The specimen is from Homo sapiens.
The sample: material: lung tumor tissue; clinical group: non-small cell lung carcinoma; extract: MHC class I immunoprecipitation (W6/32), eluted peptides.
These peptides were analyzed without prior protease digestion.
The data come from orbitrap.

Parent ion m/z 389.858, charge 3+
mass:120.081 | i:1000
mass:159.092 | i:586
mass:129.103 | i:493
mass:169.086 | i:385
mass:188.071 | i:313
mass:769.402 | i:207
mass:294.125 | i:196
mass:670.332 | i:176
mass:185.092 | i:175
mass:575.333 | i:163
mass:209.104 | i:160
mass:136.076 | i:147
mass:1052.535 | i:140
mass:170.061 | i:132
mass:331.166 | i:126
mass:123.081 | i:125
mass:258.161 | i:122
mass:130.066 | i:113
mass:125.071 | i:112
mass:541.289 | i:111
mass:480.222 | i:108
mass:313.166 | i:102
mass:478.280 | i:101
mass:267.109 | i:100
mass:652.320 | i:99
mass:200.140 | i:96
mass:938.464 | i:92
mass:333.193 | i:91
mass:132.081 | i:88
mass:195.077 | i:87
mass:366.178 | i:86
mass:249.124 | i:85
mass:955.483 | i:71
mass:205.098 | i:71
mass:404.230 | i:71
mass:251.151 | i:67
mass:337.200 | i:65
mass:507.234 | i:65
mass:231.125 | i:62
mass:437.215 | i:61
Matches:
1) DPWVEHAKW (0.99)
Modified residues: none | Chemical formula: C56H74N14O14 | Backbone bonds with an ion: 8 of 8 | Protein: Baculoviral IAP repeat-containing protein 2 (BIRC2, Q13490) | Position in protein: 321-329 | Taxon: Homo sapiens | Precursor neutral mass: 1166.552 Da
Peak identities:
- immonium W, 159.092
- a2, 185.092
- b2-H2O, 195.077
- y1, 205.098
- y2, 333.193
- int(HAK), 337.200
- int(VEH), 366.178
- y3, 404.230
- int(VEHA), 437.215
- b4-H2O, 480.222
- y4, 541.289
- y5-H2O, 652.320
- y5, 670.332
- y6, 769.402
- y7-NH3, 938.464
- y7, 955.483
- y8, 1052.535